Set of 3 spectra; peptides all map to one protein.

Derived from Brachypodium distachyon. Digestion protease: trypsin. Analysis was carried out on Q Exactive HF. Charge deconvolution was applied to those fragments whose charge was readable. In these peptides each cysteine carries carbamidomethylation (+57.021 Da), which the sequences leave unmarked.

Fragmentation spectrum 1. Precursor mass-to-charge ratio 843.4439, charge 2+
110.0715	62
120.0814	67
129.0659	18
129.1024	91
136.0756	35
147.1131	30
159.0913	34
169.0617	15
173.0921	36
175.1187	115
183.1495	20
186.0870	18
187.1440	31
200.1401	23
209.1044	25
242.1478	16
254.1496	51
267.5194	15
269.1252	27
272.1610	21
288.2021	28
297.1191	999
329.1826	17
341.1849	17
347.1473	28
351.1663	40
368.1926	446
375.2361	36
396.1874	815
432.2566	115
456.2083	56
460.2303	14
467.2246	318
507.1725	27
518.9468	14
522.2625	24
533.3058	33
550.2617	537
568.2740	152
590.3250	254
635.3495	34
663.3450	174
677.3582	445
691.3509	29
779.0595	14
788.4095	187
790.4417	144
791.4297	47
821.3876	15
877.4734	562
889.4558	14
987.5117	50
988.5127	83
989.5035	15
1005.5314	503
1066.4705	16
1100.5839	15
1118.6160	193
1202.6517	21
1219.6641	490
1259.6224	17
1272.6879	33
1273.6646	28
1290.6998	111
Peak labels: y1 +R (175.1187), y2 +L (288.2021), y3 +S (375.2361), y4 +G (432.2566), y5 +T (533.3058), y6 +G (590.3250), y7 +S (677.3582), y8 +L (790.4417), y9 +S (877.4734), y10 +Q (1005.5314), y11 +L (1118.6160), y12 +T (1219.6641), y13 +A (1290.6998), b2 +[Gln->pyro-Glu]-QG (169.0617), b3 +Q (297.1191), b4 +V (396.1874), b5 +A (467.2246), b6 +T (568.2740), y10-NH3 (988.5127), y13-H2O (1272.6879), y13-NH3 (1273.6646), b6-H2O (550.2617), b7-H2O (663.3450), a3 (269.1252), a4 (368.1926), internal AT (173.0921), internal GQ (186.0870), internal LQ (242.1478), internal VAT-H2O (254.1496), internal VAT (272.1610), internal LQS (329.1826)
Best match: [Gln->pyro-Glu]-QGQVATLQSLSGTGSLR (99%)

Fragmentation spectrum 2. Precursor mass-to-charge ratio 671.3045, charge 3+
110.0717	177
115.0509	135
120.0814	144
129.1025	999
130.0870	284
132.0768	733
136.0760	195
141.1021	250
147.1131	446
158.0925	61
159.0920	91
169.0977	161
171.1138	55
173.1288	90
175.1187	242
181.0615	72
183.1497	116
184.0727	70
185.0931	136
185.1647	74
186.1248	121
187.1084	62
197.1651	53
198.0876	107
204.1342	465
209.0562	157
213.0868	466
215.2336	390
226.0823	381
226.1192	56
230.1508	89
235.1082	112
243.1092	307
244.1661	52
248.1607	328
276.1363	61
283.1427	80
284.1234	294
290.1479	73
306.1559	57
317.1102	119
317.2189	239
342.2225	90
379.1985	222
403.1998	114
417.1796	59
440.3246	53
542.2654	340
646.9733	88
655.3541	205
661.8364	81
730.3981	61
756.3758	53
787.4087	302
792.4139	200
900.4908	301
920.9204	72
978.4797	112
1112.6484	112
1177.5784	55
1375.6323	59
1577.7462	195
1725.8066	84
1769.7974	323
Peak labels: y1 +K (147.1131), y2 +T (248.1607), y3 +M (379.1985), y4 +Y (542.2654), y5 +I (655.3541), y6 +H (792.4139), y7 +W (978.4797), y10++ +TDK (661.8364), y14 (1769.7974), b2 +NQ (243.1092), y1-H2O (129.1025), y1-NH3 (130.0870), y2-H2O (230.1508), b2-NH3 (226.0823), internal SDN (317.1102), imm H (110.0717), imm Y (136.0760), imm W (159.0920)
Best match: NQSDNMTDKWHIYMTK (99%)

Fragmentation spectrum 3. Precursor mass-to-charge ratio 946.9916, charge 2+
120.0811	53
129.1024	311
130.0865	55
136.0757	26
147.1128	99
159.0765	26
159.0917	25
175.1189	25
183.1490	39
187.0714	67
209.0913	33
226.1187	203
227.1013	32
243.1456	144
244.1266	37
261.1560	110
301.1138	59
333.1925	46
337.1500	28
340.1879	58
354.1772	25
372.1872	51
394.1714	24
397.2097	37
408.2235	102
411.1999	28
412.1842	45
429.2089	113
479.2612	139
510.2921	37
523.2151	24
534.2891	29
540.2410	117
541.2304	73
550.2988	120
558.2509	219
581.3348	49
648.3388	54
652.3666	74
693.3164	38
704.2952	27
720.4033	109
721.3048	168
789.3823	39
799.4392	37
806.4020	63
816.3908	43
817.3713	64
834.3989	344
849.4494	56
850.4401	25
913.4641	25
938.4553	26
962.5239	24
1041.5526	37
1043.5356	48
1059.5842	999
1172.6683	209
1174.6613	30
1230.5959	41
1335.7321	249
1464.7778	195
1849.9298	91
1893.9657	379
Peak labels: y1 +K (147.1128), y2 +N (261.1560), y3 +F (408.2235), y4 +A (479.2612), y5 +A (550.2988), y7 +GL (720.4033), y8 +E (849.4494), y9 +I (962.5239), y10 +P (1059.5842), y11 +L (1172.6683), y12 +Y (1335.7321), y13 +E (1464.7778), b2 +GE (187.0714), b3 +N (301.1138), b4 +K (429.2089), b5 +E (558.2509), b7 +YL (834.3989), b11 (1230.5959), y1-H2O (129.1024), y1-NH3 (130.0865), y2-H2O (243.1456), y2-NH3 (244.1266), b4-H2O (411.1999), b4-NH3 (412.1842), b5-H2O (540.2410), b5-NH3 (541.2304), b6-NH3 (704.2952), b7-H2O (816.3908), b7-NH3 (817.3713), a2 (159.0765), a7 (806.4020), internal PIE (340.1879), internal ENK-H2O (354.1772), internal ENK (372.1872), internal PIEG (397.2097), internal PIEGL (510.2921), internal KEYL (534.2891), imm F (120.0811), imm Y (136.0757)
Best match: GENKEYLPIEGLAAFNK (99%)

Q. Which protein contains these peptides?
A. aspartate transaminase (LOC100831644, I1IDH8).

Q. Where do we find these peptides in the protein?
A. GENKEYLPIEGLAAFNK (113-129), QGQVATLQSLSGTGSLR (145-161), NQSDNMTDKWHIYMTK (411-426).

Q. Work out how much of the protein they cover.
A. Out of 455 residues, 50; that is 11%.